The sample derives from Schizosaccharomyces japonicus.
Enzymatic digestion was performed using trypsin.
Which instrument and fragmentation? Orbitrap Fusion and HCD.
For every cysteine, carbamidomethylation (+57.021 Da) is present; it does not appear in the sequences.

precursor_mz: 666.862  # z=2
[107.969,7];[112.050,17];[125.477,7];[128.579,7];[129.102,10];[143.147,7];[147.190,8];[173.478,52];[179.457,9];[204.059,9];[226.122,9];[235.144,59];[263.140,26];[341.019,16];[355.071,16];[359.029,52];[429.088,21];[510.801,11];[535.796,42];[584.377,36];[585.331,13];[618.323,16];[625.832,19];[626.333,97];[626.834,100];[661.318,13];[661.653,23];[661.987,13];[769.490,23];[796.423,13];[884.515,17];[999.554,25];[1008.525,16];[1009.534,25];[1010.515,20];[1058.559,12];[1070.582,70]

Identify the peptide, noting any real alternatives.
#1 YVADDGKPIVQK, 99%

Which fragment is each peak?
584.377 y5; 769.490 y7; 884.515 y8; 999.554 y9; 1070.582 y10; 535.796 y10^2+; 585.331 y11^2+; 263.140 b2; 1058.559 b10; 129.102 y1-H2O; 235.144 a2

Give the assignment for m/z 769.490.
The signal at m/z 769.490 is annotated y7: the last 7 residues (GKPIVQK), charge 1+.